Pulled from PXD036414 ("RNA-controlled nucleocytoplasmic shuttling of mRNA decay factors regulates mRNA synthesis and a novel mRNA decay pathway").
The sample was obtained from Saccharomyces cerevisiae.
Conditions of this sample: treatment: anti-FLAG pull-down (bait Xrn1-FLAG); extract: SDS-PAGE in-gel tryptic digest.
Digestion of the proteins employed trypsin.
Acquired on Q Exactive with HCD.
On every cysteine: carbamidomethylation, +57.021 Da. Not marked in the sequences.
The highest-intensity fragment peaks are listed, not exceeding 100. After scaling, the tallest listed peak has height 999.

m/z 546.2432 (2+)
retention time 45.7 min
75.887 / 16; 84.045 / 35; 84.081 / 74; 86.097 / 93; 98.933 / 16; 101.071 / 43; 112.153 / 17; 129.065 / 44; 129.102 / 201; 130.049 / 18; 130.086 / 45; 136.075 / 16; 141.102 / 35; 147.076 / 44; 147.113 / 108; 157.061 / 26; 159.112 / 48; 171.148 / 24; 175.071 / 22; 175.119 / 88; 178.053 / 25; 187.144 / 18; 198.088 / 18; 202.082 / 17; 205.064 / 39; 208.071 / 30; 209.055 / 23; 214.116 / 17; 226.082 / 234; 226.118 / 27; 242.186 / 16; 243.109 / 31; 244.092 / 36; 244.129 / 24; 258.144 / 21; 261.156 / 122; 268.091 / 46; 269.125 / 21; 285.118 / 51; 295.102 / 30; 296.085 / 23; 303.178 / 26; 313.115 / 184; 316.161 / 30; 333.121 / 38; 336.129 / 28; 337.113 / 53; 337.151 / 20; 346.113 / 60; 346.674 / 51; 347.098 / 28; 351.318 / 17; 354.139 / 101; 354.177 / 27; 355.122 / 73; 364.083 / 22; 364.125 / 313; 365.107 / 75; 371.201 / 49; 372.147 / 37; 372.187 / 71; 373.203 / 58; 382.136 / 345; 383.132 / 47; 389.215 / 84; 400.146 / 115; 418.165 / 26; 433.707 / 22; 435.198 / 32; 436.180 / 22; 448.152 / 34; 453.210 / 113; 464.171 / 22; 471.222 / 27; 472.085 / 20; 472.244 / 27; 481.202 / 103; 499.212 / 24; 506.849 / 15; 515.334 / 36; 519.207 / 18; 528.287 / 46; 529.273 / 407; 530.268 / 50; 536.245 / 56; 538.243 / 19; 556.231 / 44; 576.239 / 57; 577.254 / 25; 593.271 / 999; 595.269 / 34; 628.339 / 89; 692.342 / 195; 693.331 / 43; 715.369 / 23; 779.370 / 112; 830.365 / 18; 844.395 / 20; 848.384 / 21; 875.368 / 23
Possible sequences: {"(pyro)-QNSSVGM(ox)QNK": "99%"}
Modifications: cyclisation to pyroglutamate on the N-terminus and oxidation on M7
Formula: C42H70N14O18S
Error: +0.5 ppm
Intensity explained: 65%
Cleavages seen: 8 of 9
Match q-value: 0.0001
Protein match: m7GpppN-mRNA hydrolase (DCP2, P53550)
Residues: 605-614
Precursor neutral mass: 1090.472 Da
Fragment matches:
a1 84.045
immonium K-17 84.081
immonium Q 101.071
y1-18 129.102
y1-17 130.086
int(SS-28) 147.076
y1 147.113
int(SS-18) 157.061
int(SS) 175.071
a2 198.088
int(NS) 202.082
int(GM(ox)) 205.064
b2-18 208.071
b2-17 209.055
b2 226.082
int(QN) 243.109
y2-17 244.129
y2 261.156
a3 285.118
b3-18 295.102
b3-17 296.085
b3 313.115
int(GM(ox)Q) 333.121
y6^2 346.674
y3-18 371.201
y3-17 372.187
b4-18 382.136
y3 389.215
b4 400.146
y8^2 433.707
a5 471.222
b5-18 481.202
b5 499.212
y5-64 529.273
y4 536.245
b6 556.231
y5-17 576.239
y5 593.271
y6-64 628.339
y6 692.342
y7-64 715.369
y7 779.370
y8-18 848.384